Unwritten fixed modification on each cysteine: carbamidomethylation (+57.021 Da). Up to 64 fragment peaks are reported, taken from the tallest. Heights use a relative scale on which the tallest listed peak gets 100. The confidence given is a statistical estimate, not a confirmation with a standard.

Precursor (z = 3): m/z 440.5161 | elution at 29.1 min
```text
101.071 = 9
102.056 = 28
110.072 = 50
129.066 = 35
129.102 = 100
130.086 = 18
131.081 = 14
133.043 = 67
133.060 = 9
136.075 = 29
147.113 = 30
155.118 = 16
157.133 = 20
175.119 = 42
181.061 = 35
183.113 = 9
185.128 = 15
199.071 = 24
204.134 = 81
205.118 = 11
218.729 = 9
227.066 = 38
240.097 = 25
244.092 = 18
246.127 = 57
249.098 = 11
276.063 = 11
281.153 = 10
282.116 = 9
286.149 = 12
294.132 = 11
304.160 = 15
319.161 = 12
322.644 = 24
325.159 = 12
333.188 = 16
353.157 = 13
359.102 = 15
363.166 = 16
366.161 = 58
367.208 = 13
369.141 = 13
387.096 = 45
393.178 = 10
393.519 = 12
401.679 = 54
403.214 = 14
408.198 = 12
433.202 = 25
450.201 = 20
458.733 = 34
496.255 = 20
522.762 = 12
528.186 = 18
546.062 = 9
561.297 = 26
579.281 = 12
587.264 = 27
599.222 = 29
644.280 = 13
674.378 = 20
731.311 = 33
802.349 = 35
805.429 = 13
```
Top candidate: EDCIASGHMDGK, near certain, 99%
Monoisotopic mass: 1318.5282 Da | Precursor mass error: -1.3 ppm | From protein: WD repeat-containing protein 75 (Wdr75, Q3U821) | Precursor neutral mass: 1318.526 Da | Residues whose order the peaks leave open: E1-I4
Interpreted peaks:
mz,ion
129.10,y1-H2O
204.13,y2
133.04,imm(C(cam))
366.16,y7 2+
401.68,y8 2+
110.07,imm(H)
387.10,b3-H2O
227.07,b2-H2O
802.35,y8
731.31,y7
147.11,y1
102.06,a1
587.26,y5
322.64,y6 2+
450.20,y4
130.09,y1-NH3
353.16,internal ASGH
644.28,y6
319.16,y3
294.13,y5 2+

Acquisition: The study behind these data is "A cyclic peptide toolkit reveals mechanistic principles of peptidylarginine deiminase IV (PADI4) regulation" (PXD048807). The specimen is from Mus musculus. Experimental condition: strain: E14 mouse embryonic stem cells; material: cell lysate; genotype: stable expression of human PADI4; extract: cyclic peptide pull-down. Digestion enzyme: trypsin. Mass spectrometer Q Exactive, fragmentation HCD.